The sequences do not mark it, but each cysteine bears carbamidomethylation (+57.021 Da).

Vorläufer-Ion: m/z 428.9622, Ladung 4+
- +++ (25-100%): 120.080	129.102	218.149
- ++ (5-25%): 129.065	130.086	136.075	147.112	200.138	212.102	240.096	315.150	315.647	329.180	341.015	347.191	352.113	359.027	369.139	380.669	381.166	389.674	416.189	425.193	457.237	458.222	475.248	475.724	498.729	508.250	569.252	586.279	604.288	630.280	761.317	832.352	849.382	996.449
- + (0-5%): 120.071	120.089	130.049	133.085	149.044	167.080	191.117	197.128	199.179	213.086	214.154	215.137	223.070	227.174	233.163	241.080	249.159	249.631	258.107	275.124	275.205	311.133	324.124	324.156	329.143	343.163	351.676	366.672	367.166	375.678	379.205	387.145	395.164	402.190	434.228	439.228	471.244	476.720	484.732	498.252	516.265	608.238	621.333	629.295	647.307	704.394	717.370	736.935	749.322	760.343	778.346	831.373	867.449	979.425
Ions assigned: y1 147.112, y2 218.149, y3 347.191, y4 475.248, y5 604.288, y6 717.370, b3 379.205, b4 516.265, b5 647.307, b5^2+ 324.156, b6 778.346, b6^2+ 389.674, b7 849.382, b7^2+ 425.193, b8 996.449, b8^2+ 498.729, y1-H2O 129.102, y1-NH3 130.086, y2-H2O 200.138, y3-H2O 329.180, y4-H2O 457.237, y4-NH3 458.222, y5-H2O 586.279, b4-H2O 498.252, b4-H2O^2+ 249.631, b5-H2O 629.295, b5-NH3 630.280, b5-H2O^2+ 315.150, b5-NH3^2+ 315.647, b6-H2O 760.343, b6-NH3 761.317, b6-H2O^2+ 380.669, b6-NH3^2+ 381.166, b7-H2O 831.373, b7-NH3 832.352, b7-H2O^2+ 416.189, b8-NH3 979.425, a2 214.154, int. EQ-H2O 240.096, int. EQ 258.107, int. HH 275.124, int. QEA-H2O 311.133, int. QEA 329.143, imm F 120.080
Rank 1: QIHHMMAFIEQEAK
Est. probability: 0.99
PTMs: none
Chemical formula: C75H117N21O21S2
Precursor mass error: +1.3 ppm
Explained intensity: 73%
Bond coverage: 11 of 13
Observed mass: 1711.820 Da

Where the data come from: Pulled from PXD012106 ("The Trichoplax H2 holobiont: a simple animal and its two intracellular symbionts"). Sampled organism(s): Trichoplax sp. H2. Conditions of this sample: material: whole animals. Digestion was done with trypsin. Spectra from Q Exactive, fragmentation method HCD.